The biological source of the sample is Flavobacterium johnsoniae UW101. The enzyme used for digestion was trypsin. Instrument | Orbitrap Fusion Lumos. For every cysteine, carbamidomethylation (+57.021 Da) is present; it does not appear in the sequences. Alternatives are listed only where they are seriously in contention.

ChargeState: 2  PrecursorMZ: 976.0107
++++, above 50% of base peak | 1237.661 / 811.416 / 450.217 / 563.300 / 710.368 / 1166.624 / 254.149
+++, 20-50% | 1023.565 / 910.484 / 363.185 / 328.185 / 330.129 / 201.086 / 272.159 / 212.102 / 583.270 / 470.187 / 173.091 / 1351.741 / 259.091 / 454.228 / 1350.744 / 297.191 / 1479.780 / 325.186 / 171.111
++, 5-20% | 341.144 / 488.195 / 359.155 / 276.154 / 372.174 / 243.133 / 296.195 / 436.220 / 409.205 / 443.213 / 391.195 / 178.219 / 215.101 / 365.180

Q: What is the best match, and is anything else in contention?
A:
- LGTAEEIAE(me)LVTFLSSEK (fairly high, 90%)

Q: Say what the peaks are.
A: 171.111 -> b(2), 173.091 -> internal TA, 201.086 -> internal AE, 215.101 -> internal AE(me), 243.133 -> internal EI, 254.149 -> b(3)-H2O, 259.091 -> internal EE, 272.159 -> b(3), 276.154 -> y(2), 325.186 -> b(4)-H2O, 328.185 -> internal IAE(me), 330.129 -> internal AEE, 359.155 -> internal GTAE, 363.185 -> y(3), 372.174 -> internal EEI, 443.213 -> internal AEEI, 450.217 -> y(4), 454.228 -> b(5)-H2O, 563.300 -> y(5), 583.270 -> b(6)-H2O, 710.368 -> y(6), 811.416 -> y(7), 910.484 -> y(8), 1023.565 -> y(9), 1166.624 -> y(10), 1237.661 -> y(11), 1350.744 -> y(12), 1351.741 -> y(12) isotope, 1479.780 -> y(13)